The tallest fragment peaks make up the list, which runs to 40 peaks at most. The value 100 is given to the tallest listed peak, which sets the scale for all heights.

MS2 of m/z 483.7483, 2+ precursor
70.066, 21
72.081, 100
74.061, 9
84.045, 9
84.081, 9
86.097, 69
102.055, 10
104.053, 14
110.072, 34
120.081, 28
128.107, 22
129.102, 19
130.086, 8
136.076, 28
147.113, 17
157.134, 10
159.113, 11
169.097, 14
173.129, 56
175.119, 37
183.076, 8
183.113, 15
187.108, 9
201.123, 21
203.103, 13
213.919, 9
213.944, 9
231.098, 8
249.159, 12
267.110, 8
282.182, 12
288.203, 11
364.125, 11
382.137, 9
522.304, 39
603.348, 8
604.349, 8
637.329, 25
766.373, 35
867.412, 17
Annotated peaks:
y1 +R 175.119
y2 +I 288.203
y4 +SF 522.304
y5 +D 637.329
y6 +E 766.373
b2 +VT 201.123
b2-H2O 183.113
a2 173.129
int(TE-CO) 203.103
int(TE) 231.098
imm V 72.081
imm T 74.061
imm E-H2O 84.045
imm L/I 86.097
imm E 102.055
imm F 120.081
ID: VTEDSFIR [0.99]
Error: +0.2 ppm; Matched intensity: 60%; Protein match: 2',5'-phosphodiesterase 12 (Pde12, Q3TIU4); Location: 288-295; Observed mass: 965.482 Da; Residues whose order the peaks leave open: V1-T2, S5-F6

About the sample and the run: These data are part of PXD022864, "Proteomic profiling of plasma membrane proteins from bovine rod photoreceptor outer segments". Species in the dataset: Bos taurus and Mus musculus. Recorded for this sample: material: retina serial section; section number: 2. Enzyme: trypsin. MS instrument: Q Exactive HF | fragmentation: HCD.